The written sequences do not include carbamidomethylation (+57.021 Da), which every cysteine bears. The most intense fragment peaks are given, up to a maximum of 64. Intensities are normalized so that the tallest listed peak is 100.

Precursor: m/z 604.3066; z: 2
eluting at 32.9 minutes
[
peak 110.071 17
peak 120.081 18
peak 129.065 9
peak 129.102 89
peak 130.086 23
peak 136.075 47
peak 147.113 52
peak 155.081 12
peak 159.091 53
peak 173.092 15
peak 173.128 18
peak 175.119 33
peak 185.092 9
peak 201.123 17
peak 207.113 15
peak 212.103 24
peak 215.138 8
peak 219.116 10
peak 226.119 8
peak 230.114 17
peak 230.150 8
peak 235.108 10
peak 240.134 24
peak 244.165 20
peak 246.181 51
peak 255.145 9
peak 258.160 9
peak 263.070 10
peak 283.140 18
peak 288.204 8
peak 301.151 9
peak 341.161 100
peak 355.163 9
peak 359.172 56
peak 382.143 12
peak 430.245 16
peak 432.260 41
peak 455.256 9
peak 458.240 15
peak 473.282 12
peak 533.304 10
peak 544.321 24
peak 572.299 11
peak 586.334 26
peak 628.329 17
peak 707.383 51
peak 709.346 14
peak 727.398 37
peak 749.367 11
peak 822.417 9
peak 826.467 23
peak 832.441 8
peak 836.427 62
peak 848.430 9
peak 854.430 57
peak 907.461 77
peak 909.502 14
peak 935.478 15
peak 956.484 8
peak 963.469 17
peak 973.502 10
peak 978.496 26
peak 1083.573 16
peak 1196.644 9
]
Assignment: GATAAEYAANLR, probability 0.99
Modified residues: none; Formula: C51H82N16O18; Calculated monoisotopic mass: 1206.5993 Da; Error: -0.5 ppm; Bond coverage: 9 of 11; Observed mass: 1206.599 Da; Residues whose order the peaks leave open: G1-A2, A9-N10
Identified fragments:
  907.461 y8
  836.427 y7
  707.383 y6
  136.075 Imm-Y
  175.119 y1
  978.496 y9
  544.321 y5
  212.103 b3-H2O
  283.140 b4-H2O
  230.114 b3
  473.282 y4
  301.151 b4
  129.065 b2
  288.204 y2

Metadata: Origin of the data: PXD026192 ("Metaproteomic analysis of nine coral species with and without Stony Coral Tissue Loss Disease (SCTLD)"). Sample conditions: organism: Meandrina meandrites; material: coral nubbin (tissue with skeleton). Peptides were generated by digestion with trypsin. MS instrument: Orbitrap Fusion Lumos.